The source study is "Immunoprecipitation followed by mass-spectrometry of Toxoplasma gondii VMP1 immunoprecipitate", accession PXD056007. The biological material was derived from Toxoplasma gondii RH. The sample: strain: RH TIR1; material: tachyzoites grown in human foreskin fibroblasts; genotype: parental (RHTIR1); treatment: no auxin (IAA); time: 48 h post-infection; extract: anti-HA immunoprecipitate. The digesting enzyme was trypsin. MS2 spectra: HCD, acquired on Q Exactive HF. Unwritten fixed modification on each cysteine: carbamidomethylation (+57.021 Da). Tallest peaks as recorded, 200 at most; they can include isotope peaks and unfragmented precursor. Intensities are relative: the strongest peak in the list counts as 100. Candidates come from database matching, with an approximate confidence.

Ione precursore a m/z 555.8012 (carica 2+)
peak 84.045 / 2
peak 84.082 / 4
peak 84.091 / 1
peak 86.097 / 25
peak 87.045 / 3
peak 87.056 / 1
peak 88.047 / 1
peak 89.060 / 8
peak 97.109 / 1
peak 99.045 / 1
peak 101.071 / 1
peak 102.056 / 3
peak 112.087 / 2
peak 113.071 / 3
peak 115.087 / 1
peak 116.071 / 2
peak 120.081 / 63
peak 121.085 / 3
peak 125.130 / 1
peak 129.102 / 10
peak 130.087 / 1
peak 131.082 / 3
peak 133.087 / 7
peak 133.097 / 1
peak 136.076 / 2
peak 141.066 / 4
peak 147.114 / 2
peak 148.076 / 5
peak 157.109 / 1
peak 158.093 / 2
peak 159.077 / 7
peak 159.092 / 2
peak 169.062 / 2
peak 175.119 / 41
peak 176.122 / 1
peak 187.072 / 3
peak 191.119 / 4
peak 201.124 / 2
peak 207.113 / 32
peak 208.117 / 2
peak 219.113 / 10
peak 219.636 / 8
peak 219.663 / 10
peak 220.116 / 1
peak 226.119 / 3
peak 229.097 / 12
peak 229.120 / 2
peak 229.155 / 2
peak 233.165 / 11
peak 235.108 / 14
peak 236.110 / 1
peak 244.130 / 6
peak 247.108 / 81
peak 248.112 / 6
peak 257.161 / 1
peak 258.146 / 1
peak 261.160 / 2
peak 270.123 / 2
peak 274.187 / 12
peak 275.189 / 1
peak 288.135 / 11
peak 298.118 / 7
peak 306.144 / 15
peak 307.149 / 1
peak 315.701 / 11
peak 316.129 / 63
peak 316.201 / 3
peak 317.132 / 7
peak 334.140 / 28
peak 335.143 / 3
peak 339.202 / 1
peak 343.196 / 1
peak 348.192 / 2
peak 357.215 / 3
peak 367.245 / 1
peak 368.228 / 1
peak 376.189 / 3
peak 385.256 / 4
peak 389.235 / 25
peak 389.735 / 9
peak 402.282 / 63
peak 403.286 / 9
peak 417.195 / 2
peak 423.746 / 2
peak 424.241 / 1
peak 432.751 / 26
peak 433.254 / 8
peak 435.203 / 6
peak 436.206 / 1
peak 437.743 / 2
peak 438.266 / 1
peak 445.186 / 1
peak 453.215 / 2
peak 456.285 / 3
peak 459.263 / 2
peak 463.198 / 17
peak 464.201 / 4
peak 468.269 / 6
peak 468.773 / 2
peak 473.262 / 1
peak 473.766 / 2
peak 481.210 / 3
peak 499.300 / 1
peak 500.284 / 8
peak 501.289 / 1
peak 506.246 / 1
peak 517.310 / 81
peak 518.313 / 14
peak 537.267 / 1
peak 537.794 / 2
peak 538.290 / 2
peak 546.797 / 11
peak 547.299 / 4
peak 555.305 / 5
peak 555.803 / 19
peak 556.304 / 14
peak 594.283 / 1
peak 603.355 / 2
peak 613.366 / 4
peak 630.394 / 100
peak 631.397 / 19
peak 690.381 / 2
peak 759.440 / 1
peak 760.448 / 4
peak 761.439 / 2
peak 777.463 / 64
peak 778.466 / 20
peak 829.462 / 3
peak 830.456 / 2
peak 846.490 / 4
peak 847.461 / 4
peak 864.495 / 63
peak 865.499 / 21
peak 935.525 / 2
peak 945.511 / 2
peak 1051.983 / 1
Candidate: [+27.9949]-FASFIDKVR
Confidence: probable
Modifications: formylation on the N-terminus
Formula: C52H79N13O14
Calculated mass: 1109.5869 Da
Matched intensity: 88%
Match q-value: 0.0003
Precursor neutral mass: 1109.588 Da
Peaks accounted for: y1 +R at 175.119, y2 +V at 274.187, y3 +K at 402.282, y4 +D at 517.310, y5 +I at 630.394, y5(2+) at 315.701, y6 +F at 777.463, y6(2+) at 389.235, y7 +S at 864.495, y7(2+) at 432.751, y8 +A at 935.525, y8(2+) at 468.269, b2 +[+27.9949]-FA at 247.108, b3 +S at 334.140, b4 +F at 481.210, y1-18 at 157.109, y1-17 at 158.093, y2-17 at 257.161, y3-17 at 385.256, y4-18 at 499.300, y4-17 at 500.284, y5-17 at 613.366, y7-18 at 846.490, y7-17 at 847.461, y7-18(2+) at 423.746, y7-17(2+) at 424.241, y8-18(2+) at 459.263, b2-18 at 229.097, b3-18 at 316.129, b4-18 at 463.198, a1 at 148.076, a2 at 219.113, a3 at 306.144, a4 at 453.215, precursor-18(2+) at 546.797, precursor(2+) at 555.803, AS-28 internal at 131.082, AS-18 internal at 141.066, AS internal at 159.077, ID-28 internal at 201.124, SF-28 internal at 207.113, ID internal at 229.120, FI-28 internal at 233.165, SF internal at 235.108, DK internal at 244.130, FI internal at 261.160, DKV internal at 343.196, SFI internal at 348.192, IDK internal at 357.215, FID internal at 376.189, IDKV internal at 456.285, immonium K-17 at 84.082, immonium L/I at 86.097, immonium R-17 at 112.087, immonium F at 120.081, immonium F iso1 at 121.085, y1 iso1 at 176.122, SF-28 internal iso1 at 208.117, a2 iso1 at 220.116, SF internal iso1 at 236.110, b2 iso1 at 248.112, y2 iso1 at 275.189, a3 iso1 at 307.149, y5(2+) iso1 at 316.201, b3-18 iso1 at 317.132, b3 iso1 at 335.143, y6(2+) iso1 at 389.735, y3 iso1 at 403.286, y7(2+) iso1 at 433.254, b4-18 iso1 at 464.201, y8(2+) iso1 at 468.773, y4-17 iso1 at 501.289, y4 iso1 at 518.313, precursor-18(2+) iso1 at 547.299, precursor(2+) iso1 at 556.304, y5 iso1 at 631.397, y6 iso1 at 778.466, y7 iso1 at 865.499